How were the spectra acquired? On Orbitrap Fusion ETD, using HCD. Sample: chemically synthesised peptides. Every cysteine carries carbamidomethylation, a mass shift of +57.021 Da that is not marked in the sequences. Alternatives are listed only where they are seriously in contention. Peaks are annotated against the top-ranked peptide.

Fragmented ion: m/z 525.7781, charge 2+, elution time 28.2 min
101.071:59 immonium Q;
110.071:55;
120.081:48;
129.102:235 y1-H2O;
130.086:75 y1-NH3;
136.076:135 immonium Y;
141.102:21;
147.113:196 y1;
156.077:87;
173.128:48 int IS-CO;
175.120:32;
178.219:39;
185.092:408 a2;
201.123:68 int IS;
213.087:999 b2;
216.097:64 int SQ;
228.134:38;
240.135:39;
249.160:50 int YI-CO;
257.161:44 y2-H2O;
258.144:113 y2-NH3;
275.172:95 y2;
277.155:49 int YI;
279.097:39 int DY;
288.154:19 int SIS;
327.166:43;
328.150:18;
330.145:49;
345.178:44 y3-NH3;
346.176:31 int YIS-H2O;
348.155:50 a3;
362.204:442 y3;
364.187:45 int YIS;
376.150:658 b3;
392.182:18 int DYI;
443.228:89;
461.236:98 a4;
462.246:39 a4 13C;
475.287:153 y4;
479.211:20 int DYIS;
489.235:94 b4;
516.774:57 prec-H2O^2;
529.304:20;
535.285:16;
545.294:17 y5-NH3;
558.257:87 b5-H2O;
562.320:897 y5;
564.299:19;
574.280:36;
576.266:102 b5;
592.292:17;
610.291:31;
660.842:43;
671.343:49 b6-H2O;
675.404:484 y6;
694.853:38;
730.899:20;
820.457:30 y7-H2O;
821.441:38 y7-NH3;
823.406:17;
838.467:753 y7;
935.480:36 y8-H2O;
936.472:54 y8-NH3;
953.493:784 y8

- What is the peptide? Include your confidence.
  1. PDYISISQK, probability 0.99